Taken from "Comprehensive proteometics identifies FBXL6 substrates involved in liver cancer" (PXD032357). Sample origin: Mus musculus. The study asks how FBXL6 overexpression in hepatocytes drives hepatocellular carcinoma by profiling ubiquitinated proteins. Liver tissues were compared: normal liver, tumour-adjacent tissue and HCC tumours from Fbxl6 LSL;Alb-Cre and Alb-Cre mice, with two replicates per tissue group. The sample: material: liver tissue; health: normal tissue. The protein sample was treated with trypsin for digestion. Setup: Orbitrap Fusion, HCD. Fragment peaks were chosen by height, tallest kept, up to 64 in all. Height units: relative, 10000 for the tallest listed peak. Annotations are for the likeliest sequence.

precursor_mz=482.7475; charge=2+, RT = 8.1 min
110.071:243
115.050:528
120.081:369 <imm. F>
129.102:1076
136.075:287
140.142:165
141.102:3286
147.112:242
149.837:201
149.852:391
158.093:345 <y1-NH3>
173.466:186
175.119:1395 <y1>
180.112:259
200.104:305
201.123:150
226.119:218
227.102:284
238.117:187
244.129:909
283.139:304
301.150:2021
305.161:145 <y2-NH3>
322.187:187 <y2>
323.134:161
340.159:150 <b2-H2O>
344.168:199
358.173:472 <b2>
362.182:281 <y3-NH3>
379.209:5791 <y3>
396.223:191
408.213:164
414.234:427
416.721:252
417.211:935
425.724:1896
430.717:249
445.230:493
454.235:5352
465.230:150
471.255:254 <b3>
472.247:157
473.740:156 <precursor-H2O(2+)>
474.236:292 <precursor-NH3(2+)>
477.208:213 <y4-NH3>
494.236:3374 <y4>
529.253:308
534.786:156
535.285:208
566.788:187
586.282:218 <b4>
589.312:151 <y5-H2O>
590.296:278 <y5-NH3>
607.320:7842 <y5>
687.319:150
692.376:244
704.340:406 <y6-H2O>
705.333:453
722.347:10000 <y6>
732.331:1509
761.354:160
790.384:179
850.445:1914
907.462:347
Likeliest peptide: K(gg)DLDGFR
Probability: 99%
Molecular formula: C41H65N13O14
Calculated mass: 963.4774 Da
Precursor mass error: +3.2 ppm
Cleavages seen: 6 of 6
Protein: UTP--glucose-1-phosphate uridylyltransferase (Ugp2, Q91ZJ5)
Location: 53-59
Neutral mass: 963.480 Da